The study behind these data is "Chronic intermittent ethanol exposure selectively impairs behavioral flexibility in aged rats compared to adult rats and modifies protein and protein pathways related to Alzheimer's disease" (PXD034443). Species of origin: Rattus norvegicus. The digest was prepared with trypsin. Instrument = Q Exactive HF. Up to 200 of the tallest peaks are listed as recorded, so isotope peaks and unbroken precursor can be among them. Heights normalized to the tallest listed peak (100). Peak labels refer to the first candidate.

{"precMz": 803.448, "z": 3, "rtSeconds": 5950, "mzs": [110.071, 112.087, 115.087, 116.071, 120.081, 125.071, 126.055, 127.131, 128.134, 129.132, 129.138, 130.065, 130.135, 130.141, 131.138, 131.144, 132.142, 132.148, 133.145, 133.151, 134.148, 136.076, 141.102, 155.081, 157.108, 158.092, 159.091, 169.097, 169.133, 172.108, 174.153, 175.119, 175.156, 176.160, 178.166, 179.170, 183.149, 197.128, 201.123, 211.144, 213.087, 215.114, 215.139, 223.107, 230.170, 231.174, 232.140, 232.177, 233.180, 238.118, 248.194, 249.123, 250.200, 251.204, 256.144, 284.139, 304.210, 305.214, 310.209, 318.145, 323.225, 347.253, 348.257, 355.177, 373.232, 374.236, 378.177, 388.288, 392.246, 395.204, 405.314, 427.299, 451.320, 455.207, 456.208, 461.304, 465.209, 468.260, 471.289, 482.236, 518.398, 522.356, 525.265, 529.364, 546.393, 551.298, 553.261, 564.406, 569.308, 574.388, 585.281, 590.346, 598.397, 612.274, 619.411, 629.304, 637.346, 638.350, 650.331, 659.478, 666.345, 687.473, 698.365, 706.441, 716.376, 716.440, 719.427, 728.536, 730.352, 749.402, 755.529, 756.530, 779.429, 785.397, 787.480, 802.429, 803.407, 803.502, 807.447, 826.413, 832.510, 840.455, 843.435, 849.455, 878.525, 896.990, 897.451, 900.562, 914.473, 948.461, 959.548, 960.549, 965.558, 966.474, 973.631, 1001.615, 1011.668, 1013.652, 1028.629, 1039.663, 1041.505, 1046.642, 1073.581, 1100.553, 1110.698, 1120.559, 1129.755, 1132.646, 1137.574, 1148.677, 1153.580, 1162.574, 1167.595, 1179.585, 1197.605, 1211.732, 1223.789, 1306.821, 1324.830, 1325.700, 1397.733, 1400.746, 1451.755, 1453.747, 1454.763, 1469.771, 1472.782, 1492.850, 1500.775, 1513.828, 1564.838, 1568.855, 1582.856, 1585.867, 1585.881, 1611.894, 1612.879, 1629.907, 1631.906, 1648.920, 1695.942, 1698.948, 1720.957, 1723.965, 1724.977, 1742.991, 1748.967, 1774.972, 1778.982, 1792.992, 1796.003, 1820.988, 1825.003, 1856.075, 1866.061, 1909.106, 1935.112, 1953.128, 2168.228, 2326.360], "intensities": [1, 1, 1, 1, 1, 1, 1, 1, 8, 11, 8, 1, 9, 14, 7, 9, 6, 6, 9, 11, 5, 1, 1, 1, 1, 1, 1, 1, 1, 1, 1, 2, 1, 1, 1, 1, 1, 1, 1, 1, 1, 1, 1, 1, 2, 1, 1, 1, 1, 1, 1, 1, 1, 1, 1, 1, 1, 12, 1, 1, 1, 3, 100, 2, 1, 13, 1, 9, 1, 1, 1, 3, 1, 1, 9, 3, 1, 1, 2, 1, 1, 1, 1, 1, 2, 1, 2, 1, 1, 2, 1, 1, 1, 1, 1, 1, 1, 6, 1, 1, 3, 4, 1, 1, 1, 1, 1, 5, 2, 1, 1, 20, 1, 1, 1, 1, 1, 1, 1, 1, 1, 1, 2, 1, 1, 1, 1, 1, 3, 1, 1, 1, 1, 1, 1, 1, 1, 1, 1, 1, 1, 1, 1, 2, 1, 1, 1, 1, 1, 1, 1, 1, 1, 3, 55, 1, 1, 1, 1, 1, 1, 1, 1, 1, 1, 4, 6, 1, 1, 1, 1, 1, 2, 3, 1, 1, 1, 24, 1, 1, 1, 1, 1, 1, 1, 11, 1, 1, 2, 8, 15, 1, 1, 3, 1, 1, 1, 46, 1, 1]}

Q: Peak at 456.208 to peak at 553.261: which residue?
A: Gap 97.053: proline (P), residue mass 97.053.

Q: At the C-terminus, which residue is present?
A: Residue: arginine (R).

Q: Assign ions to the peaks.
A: y1 +R at 175.119; y2 +G at 232.140; y3 +Y at 395.204; y4 +S at 482.236; y5 +F at 629.304; y6 +T at 730.352; y7 +L at 843.435; y8 +A at 914.473; y9 +W at 1100.553; y10 +P at 1197.605; y11 +K(+304.21) at 1629.907; y12 +L at 1742.991; y13 +L at 1856.075; y14 +P at 1953.128; b1 +(+304.21)-C(+47.98) at 456.208; b2 +P at 553.261; b3 +L at 666.345; b4 +L at 779.429; b5 +K(+304.21) at 1211.732; y1-H2O at 157.108; y1-NH3 at 158.092; y2-NH3 at 215.114; y3-NH3 at 378.177; y4-NH3 at 465.209; y5-NH3 at 612.274; y7-NH3 at 826.413; y8-NH3 at 897.451; y10-H2O at 1179.585; y11-H2O at 1611.894; y14-H2O at 1935.112; b11-H2O at 1909.106; a2 at 525.265; a3 at 638.350; internal PL-CO at 183.149; internal LT-H2O at 197.128; internal PL at 211.144; internal LT at 215.139; internal TF at 249.123; internal PW-CO at 256.144; internal PW at 284.139; internal PWA at 355.177; internal PWAL at 468.260; internal LK(+304.21)-CO at 518.398; internal LK(+304.21) at 546.393; internal PWALT at 569.308; internal LLK(+304.21) at 659.478; internal PWALTF at 716.376; internal K(+304.21)PW at 716.440; internal PLLK(+304.21) at 756.530; internal K(+304.21)PWA at 787.480; internal PLLK(+304.21)PW at 1039.663; imm. R-NH3 at 112.087; imm. F at 120.081; imm. Y at 136.076; imm. W at 159.091; cleaved tag at 305.214; tag reporter at 127.131; tag reporter at 128.134; tag reporter at 129.132; tag reporter at 129.138; tag reporter at 130.135; tag reporter at 130.141; tag reporter at 131.138; tag reporter at 131.144; tag reporter at 132.142; tag reporter at 132.148; tag reporter at 133.145; tag reporter at 133.151; tag reporter at 134.148

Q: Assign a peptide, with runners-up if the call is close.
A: (+304.21)-C(+47.98)PLLK(+304.21)PWALTFSYGR
Posterior probability: 0.90

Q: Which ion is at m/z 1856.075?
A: m/z 1856.075 is labelled y13, which refers to the last 13 residues (LLKPWALTFSYGR), charge 1+.

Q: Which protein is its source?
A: Fructose-bisphosphate aldolase A (Aldoa, P05065), residues 290 to 304; number of other genes with the same peptide: 1.